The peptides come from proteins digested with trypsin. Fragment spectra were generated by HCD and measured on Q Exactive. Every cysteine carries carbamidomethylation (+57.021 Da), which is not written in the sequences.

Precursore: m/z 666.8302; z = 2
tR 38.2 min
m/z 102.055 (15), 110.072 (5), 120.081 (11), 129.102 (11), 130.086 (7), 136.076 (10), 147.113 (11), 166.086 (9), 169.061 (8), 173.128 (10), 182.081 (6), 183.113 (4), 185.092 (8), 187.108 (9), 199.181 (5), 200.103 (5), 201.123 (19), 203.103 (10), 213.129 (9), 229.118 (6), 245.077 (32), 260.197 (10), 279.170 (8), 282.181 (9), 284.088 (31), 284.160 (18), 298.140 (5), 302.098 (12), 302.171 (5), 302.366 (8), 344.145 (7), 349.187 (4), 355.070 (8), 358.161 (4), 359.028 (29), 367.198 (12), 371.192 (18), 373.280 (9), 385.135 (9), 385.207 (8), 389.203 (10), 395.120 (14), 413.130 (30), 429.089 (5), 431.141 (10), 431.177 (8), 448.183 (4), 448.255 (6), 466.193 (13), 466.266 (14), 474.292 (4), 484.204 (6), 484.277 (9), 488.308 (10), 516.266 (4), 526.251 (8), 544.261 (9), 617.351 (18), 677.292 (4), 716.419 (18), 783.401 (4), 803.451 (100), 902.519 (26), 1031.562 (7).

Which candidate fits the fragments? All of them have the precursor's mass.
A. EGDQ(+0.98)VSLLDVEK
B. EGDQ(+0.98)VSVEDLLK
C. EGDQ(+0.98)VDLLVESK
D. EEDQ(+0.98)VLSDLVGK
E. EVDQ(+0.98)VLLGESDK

Selected: B, EGDQ(+0.98)VSVEDLLK.

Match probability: 99%
Ions assigned: 147.113 = y(1), 260.197 = y(2), 373.280 = y(3), 488.308 = y(4), 617.351 = y(5), 716.419 = y(6), 803.451 = y(7), 902.519 = y(8), 1031.562 = y(9), 302.098 = b(3), 431.141 = b(4), 129.102 = y(1)-H2O, 130.086 = y(1)-NH3, 169.061 = b(2)-H2O, 284.088 = b(3)-H2O, 413.130 = b(4)-H2O, 102.055 = a(1), 187.108 = VS internal, 201.123 = Q(+0.98)V-CO internal, 229.118 = Q(+0.98)V internal, 245.077 = DQ(+0.98) internal, 344.145 = DQ(+0.98)V internal, 358.161 = EDL internal, 431.177 = DQ(+0.98)VS internal